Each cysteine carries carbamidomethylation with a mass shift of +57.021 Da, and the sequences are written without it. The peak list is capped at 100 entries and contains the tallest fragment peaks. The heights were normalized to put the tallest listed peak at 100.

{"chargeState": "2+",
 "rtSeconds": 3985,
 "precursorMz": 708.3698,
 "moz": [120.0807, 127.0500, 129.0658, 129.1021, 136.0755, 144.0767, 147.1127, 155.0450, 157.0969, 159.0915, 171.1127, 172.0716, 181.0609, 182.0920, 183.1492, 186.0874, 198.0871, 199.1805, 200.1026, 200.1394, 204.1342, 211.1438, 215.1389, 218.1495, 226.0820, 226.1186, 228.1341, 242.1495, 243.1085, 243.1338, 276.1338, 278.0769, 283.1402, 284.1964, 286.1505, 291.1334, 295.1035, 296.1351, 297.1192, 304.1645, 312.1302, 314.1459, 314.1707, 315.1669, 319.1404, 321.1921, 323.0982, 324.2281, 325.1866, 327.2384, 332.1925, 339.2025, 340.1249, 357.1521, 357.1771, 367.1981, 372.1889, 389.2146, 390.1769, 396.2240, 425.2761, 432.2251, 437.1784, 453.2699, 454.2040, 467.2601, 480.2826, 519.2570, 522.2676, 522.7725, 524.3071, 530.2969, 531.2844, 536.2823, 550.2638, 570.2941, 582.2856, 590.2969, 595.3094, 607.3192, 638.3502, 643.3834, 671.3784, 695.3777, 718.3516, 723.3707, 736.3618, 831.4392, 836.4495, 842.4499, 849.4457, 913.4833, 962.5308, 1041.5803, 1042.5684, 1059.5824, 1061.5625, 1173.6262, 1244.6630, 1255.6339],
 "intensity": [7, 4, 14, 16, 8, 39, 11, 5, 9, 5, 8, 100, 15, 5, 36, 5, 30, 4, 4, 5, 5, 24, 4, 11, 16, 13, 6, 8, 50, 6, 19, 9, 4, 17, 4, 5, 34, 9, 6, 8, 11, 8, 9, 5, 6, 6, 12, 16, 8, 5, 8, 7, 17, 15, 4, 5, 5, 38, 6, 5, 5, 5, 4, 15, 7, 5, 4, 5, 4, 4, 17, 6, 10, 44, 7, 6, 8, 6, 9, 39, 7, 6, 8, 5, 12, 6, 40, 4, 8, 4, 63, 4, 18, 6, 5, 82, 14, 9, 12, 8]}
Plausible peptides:
  (carb)-QANPILEAFGNAK - uncertain
  (carb)-QANPLLEAFGNAK - uncertain
Observed mass: 1414.725 Da
Assigned peaks (top candidate): y1 = 147.11; y2 = 218.15; y3 = 332.19; y4 = 389.21; y5 = 536.28; y6 = 607.32; y6++ = 304.16; y7 = 736.36; y8 = 849.45; y9 = 962.53; y10 = 1059.58; y10++ = 530.30; y11 = 1173.63; y12 = 1244.66; b1 = 172.07; b2 = 243.11; b3 = 357.15; b4 = 454.20; y1-H2O = 129.10; y2-H2O = 200.14; y3-NH3 = 315.17; y4-NH3 = 372.19; y5-NH3 = 519.26; y6-NH3 = 590.30; y7-H2O = 718.35; y8-H2O = 831.44; y10-H2O = 1041.58; b2-NH3 = 226.08; b3-NH3 = 340.12; b4-NH3 = 437.18; b5-NH3 = 550.26; a1 = 144.08; PI-CO internal = 183.15; AN internal = 186.09; PI internal = 211.14; LE-CO internal = 215.14; LE internal = 243.13; AFG internal = 276.13; ANP internal = 283.14; LEA internal = 314.17; FGN internal = 319.14; PIL internal = 324.23; NPI internal = 325.19; AFGN internal = 390.18; ANPI internal = 396.22; PILE internal = 453.27; PILEA internal = 524.31; PILEAF internal = 671.38; imm. F = 120.08

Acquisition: Biological source: Homo sapiens. The sample: clinical group: histologically normal; time: adult; material: monocytes; extract: basic reversed-phase peptide fractionation; method: basic reversed-phase fractionation, LTQ Orbitrap Elite; fraction: 19. The experiment used HCD for fragmentation.